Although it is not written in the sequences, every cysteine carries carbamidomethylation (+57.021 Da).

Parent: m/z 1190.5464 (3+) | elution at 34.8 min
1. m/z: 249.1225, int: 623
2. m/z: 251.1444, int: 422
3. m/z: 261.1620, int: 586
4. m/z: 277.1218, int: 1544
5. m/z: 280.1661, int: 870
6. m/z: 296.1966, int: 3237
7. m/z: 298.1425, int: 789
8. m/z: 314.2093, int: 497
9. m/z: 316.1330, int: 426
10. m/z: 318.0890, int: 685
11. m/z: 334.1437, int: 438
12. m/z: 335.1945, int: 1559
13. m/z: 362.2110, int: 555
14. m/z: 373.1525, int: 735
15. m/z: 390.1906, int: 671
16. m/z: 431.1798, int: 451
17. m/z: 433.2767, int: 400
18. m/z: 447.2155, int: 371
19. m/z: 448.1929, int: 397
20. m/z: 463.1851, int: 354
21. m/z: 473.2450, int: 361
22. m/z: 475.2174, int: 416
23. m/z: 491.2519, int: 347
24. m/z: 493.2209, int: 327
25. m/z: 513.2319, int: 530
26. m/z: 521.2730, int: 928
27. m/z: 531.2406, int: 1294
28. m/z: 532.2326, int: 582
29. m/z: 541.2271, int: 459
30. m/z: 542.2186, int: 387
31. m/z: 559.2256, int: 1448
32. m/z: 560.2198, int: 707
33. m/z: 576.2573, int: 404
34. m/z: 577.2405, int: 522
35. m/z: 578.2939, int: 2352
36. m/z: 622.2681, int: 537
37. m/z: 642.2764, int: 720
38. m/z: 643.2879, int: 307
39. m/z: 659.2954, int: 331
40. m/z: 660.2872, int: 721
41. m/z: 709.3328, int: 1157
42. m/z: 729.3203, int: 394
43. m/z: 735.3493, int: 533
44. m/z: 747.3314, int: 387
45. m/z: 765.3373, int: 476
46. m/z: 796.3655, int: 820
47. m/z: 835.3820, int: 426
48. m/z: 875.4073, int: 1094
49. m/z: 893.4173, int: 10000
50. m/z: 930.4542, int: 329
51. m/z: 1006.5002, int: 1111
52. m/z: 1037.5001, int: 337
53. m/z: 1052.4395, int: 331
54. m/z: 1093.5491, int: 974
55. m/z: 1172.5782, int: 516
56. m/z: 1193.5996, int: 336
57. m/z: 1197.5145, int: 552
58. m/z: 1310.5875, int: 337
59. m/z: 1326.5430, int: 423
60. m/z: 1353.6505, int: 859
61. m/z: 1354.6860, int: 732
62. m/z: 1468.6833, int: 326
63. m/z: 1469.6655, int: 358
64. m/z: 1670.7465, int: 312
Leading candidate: VTLFEGENFQGCKFELSDDYPSLPSMGWTSK (prob. 0.90)
Mods: only the fixed ones
Monoisotopic mass: 3568.6167 Da
Precursor error: +0.2 ppm
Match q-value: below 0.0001
Source protein: Beta-crystallin A2 (Cryba2, Q9JJV1)
Residues: 108-138
Peaks accounted for: 335.19 -> y3; 521.27 -> y4; 578.29 -> y5; 709.33 -> y6; 796.37 -> y7; 893.42 -> y8; 447.22 -> y8(2+); 1006.50 -> y9; 1093.55 -> y10; 1353.65 -> y12; 1468.68 -> y13; 1670.75 -> y15; 314.21 -> b3; 1037.50 -> b9; 875.41 -> y8-H2O; 1172.58 -> y11-H2O; 296.20 -> b3-H2O; 747.33 -> b13-NH3(2+); 261.16 -> internal LF; 316.13 -> internal PSM; 334.14 -> internal FEG; 362.21 -> internal TLF; 373.15 -> internal PSMG; 431.18 -> internal LSDD; 463.19 -> internal FEGE; 491.25 -> internal TLFE; 493.22 -> internal GCKF; 660.29 -> internal PSMGWT

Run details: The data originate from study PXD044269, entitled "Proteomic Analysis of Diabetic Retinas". The material is from Mus musculus. Sample conditions: strain: C57BL/6J; material: retina; extract: global proteome (no glycan enrichment). Proteins were subjected to digestion with trypsin. Instrument used: LTQ Orbitrap Velos.